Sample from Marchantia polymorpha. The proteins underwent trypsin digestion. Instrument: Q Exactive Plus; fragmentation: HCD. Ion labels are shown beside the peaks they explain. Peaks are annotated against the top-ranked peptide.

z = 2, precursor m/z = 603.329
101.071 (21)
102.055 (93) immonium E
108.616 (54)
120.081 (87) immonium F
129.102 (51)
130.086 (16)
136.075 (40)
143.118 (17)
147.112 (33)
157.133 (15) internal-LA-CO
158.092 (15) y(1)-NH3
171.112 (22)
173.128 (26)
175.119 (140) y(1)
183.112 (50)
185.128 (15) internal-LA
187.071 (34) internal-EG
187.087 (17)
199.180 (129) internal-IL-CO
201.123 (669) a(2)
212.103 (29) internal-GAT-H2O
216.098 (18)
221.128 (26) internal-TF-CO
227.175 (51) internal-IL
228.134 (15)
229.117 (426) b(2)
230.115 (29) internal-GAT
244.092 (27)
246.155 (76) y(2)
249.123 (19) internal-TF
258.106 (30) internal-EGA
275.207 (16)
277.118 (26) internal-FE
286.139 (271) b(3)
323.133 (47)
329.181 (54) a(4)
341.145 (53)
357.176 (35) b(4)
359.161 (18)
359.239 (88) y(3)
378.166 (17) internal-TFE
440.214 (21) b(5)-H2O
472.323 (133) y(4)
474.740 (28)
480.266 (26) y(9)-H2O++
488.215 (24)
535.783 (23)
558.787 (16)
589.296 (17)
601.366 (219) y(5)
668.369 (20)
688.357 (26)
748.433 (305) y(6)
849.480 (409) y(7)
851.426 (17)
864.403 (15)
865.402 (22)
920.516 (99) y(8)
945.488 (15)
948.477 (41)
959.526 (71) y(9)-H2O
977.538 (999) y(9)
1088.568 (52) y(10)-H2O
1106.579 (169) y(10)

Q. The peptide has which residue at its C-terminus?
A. Arginine, written R.

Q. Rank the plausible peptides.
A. VEGATFEILAR
Estimated probability: 99%